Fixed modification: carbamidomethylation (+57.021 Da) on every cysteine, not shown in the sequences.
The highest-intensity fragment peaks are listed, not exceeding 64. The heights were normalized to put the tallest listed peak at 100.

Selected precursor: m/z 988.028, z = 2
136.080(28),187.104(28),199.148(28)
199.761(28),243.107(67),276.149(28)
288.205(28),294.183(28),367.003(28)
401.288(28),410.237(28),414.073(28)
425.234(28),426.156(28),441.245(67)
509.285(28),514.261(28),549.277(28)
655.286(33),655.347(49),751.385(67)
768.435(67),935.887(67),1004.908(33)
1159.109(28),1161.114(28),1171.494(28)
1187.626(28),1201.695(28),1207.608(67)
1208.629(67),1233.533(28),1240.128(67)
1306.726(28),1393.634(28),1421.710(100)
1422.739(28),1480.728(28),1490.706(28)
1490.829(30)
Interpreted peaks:
m/z 243.107: b3
m/z 441.245: b5
m/z 751.385: b8-NH3
m/z 768.435: b8
m/z 1187.626: b12
m/z 1207.608: y11
m/z 1306.726: y12
m/z 1421.710: y13
Best match: NGAVVIDVGTNFIPDSTKK
Certainty: strong
Modified residues: none | Elemental formula: C87H143N23O29 | Calculated mass: 1974.0422 Da | Bonds covered: 6 of 18 | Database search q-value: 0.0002 | Neutral mass: 1974.041 Da

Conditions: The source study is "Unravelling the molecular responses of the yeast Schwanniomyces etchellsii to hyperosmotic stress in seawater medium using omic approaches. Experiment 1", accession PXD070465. Digestion enzyme: trypsin. Data were collected on TripleTOF 6600+.